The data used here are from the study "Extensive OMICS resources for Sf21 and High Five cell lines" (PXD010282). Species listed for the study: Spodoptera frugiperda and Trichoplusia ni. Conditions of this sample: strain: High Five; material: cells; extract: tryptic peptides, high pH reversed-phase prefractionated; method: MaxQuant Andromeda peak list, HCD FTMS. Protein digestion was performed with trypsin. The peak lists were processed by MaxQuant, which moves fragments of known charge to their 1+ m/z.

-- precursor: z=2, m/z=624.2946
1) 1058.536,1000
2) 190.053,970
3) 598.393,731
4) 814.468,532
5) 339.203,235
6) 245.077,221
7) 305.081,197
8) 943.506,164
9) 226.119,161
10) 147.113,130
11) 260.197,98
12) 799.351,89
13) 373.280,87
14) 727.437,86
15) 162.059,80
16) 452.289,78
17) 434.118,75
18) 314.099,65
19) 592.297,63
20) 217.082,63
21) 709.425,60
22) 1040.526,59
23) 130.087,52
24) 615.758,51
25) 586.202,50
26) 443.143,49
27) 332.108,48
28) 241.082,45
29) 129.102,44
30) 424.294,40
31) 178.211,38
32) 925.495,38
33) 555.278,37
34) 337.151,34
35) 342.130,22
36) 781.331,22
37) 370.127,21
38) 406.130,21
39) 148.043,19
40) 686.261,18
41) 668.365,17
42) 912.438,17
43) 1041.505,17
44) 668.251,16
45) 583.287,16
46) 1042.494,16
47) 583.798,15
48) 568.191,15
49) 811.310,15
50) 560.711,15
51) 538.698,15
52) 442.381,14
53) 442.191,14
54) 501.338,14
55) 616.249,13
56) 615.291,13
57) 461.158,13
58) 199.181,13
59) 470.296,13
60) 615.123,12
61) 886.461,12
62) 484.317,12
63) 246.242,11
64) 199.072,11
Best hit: [+42.0106]-M[+15.9949]DESEPQLLK (99%)
Monoisotopic mass: 1246.5751 Da
Species: Trichoplusia ni
Measured neutral mass: 1246.575 Da
Order not fixed by the main ion series: none
Interpreted peaks: 129.102 (y1-H2O), 130.087 (y1-NH3), 147.113 (y1), 162.059 (a1), 190.053 (b1), 199.072 (int. ES-H2O), 217.082 (int. ES), 226.119 (int. PQ), 241.082 (b2-CH4SO), 245.077 (int. DE), 260.197 (y2), 305.081 (b2), 314.099 (int. DES-H2O), 332.108 (int. DES), 339.203 (int. PQL), 370.127 (b3-CH4SO), 373.280 (y3), 406.130 (a3), 434.118 (b3), 442.191 (int. SEPQ), 452.289 (int. PQLL), 484.317 (y4-NH3), 501.338 (y4), 586.202 (b5-CH4SO), 592.297 (parent-CH4SO++), 598.393 (y5), 615.291 (parent-H2O++), 709.425 (y6-H2O), 727.437 (y6), 811.310 (b7-CH4SO), 814.468 (y7), 925.495 (y8-H2O), 943.506 (y8), 1040.526 (y9-H2O), 1041.505 (y9-NH3), 1058.536 (y9)